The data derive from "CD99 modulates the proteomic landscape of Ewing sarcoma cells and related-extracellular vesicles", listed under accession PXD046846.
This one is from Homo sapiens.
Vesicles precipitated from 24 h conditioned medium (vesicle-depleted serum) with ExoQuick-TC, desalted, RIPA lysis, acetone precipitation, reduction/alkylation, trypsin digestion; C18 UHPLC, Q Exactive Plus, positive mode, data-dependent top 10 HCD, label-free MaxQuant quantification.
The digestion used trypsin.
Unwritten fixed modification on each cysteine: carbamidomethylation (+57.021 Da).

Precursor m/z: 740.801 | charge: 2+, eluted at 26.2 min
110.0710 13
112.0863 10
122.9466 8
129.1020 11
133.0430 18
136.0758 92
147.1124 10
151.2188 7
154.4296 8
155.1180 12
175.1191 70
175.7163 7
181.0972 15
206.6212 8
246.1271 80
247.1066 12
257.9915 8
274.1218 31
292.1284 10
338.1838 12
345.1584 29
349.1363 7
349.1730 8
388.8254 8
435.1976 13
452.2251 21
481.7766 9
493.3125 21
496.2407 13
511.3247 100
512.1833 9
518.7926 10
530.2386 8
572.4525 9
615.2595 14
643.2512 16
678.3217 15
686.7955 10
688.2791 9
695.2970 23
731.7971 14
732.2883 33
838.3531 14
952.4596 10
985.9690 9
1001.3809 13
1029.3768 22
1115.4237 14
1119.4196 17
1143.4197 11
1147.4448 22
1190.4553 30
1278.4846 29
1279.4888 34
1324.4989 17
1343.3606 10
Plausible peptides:
1. CLAFECPENYR with a sodium ion in place of a proton (+21.982 Da) (unlocalised)	probable
Protein match: Fibulin-1 (FBLN1, P23142)
Species: Homo sapiens
Neutral mass: 1479.587 Da
Ion assignments:
- 136.0758: immonium Y
- 246.1271: a2
- 175.1191: y1
- 732.2883: p-NH3++
- 274.1218: b2
- 1190.4553: y9-NH3
- 345.1584: b3
- 1029.3768: b8
- 452.2251: y3
- 133.0430: a1
- 1119.4196: y8-NH3
- 643.2512: b5
- 678.3217: y5
- 731.7971: p-H2O++
- 1115.4237: a9
- 615.2595: a5
- 838.3531: y6
- 435.1976: y3-NH3
- 1001.3809: a8
- 338.1838: y2
- 1143.4197: b9
- 112.0863: immonium R-NH3